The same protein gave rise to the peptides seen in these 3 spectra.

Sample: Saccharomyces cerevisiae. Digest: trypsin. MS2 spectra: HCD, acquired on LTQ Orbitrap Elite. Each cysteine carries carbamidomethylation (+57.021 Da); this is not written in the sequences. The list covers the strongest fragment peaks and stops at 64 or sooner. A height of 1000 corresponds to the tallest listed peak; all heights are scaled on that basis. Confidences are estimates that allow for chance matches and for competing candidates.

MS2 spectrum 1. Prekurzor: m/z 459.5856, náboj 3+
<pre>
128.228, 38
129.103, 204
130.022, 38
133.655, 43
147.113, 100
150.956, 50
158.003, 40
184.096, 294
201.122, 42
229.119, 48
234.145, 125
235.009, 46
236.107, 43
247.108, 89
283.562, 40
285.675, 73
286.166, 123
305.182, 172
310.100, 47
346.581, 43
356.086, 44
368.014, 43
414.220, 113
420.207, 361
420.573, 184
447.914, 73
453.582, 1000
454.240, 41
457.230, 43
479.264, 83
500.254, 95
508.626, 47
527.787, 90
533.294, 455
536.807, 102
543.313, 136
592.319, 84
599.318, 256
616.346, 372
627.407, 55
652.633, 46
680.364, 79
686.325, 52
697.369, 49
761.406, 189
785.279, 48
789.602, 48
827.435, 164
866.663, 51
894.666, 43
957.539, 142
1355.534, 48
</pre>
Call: QYKPVK(succ)IDASK (confidence 0.99)
Peak identities: {"precursor-H2O+++": 453.58, "y5+": 533.29, "b5+": 616.35, "y4+": 420.21, "b5-NH3+": 599.32, "y1-H2O+": 129.10, "y6+": 761.41, "y3+": 305.18, "b6-NH3+": 827.44, "b7+": 957.54, "y9++": 543.31, "y2+": 234.15, "b6-NH3++": 414.22, "y1+": 147.11, "b4-NH3+": 500.25, "b8-H2O++": 527.79, "internal ID": 229.12, "internal K(succ)ID": 457.23, "internal ID-CO": 201.12}

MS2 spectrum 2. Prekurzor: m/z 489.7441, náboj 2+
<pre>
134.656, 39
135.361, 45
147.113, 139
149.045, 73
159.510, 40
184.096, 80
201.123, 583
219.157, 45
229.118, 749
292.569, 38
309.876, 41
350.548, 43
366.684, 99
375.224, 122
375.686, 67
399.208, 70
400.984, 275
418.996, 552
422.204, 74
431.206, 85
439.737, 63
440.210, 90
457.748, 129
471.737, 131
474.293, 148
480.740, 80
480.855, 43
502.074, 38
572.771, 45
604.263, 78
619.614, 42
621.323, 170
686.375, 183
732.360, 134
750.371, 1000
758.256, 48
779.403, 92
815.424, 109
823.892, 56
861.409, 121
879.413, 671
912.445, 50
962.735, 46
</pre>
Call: VEEM(ox)VK(succ)K (confidence 0.99)
Peak identities: {"y5+": 750.37, "b2+": 229.12, "y6+": 879.41, "a2+": 201.12, "y5-CH4SO+": 686.38, "y4+": 621.32, "y3+": 474.29, "y1+": 147.11, "y5-H2O+": 732.36, "precursor-CH4SO++": 457.75, "y2+": 375.22, "y6-H2O+": 861.41, "y5-H2O++": 366.68, "y6++": 440.21, "y6-H2O++": 431.21, "precursor-H2O++": 480.74, "b5+": 604.26, "y5++": 375.69}

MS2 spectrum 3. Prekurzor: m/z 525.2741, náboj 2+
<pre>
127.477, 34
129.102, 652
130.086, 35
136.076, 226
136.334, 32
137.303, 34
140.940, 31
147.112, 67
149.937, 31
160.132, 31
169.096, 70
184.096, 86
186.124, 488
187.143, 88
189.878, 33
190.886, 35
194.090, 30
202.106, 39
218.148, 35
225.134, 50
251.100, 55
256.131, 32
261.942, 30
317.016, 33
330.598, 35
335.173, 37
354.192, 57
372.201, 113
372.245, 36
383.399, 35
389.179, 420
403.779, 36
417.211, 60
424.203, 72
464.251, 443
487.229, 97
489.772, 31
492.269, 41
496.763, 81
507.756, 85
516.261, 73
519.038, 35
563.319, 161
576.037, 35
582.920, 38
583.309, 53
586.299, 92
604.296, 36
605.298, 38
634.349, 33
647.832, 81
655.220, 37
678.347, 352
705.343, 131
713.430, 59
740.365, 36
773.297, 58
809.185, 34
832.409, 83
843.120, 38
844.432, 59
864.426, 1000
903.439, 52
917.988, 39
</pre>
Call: GKWDVPGYK (confidence 0.99)
Peak identities: {"y7+": 864.43, "y1-H2O+": 129.10, "b2+": 186.12, "y4+": 464.25, "y6+": 678.35, "imm Y": 136.08, "y5+": 563.32, "b3+": 372.20, "b4+": 487.23, "b5+": 586.30, "y8++": 496.76, "y7-NH3++": 424.20, "b2-NH3+": 169.10, "y1+": 147.11, "internal VPGY": 417.21, "b3-H2O+": 354.19, "b8+": 903.44, "b7+": 740.37, "y1-NH3+": 130.09}

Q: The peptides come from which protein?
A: ATP synthase subunit d, mitochondrial (ATP7, P30902).

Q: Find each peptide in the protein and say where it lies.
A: QYKPVKIDASK (78-88), VEEMVKK (150-156), GKWDVPGYK (157-165).

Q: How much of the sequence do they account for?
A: Coverage = 27/174 residues = 16%.